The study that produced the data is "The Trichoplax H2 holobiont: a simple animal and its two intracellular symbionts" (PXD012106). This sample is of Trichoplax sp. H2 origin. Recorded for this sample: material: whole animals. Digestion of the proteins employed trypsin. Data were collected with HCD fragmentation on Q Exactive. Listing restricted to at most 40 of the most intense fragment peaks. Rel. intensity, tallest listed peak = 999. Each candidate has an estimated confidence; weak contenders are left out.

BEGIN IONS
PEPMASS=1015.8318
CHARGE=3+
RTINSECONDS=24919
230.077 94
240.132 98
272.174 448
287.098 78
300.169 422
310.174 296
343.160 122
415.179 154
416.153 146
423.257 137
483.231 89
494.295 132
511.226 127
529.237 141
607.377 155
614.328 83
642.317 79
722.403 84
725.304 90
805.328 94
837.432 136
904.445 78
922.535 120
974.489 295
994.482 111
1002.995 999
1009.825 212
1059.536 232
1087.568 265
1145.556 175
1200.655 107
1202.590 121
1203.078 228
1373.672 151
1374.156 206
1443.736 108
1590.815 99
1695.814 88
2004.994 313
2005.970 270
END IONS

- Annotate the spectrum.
  310.174 = y2, 423.257 = y3, 494.295 = y4, 607.377 = y5, 722.403 = y6, 837.432 = y7, 974.489 = y8, 1087.568 = y9, 1200.655 = y10, 1443.736 = y12, 1590.815 = y13, 2004.994 = y17, 1002.995 = y17++, 1059.536 = y18++, 1145.556 = y20++, 1202.590 = y21++, 1373.672 = y25++, 300.169 = b2, 529.237 = b5, 642.317 = b6, 994.482 = y17-NH3++, 511.226 = b5-H2O, 272.174 = a2, 614.328 = a6, 1009.825 = precursor-H2O+++, 230.077 = internal GGD, 287.098 = internal NGD, 343.160 = internal DLN, 415.179 = internal PTTD, 416.153 = internal WGGD

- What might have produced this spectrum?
  LWGGDLNGDIPTTDFNEILHDDLALYK [99%]

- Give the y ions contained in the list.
  y2, y3, y4, y5, y6, y7, y8, y9, y10, y12, y13, y17, y18, y20, y21 and y25.

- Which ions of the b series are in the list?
  b2, b5 and b6.

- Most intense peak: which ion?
  The annotation at m/z 1002.995 is y17++, which stands for the last 17 residues (PTTDFNEILHDDLALYK), charge 2+.

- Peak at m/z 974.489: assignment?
  m/z 974.489 is identified as y8, representing the last 8 residues (HDDLALYK), charge 1+.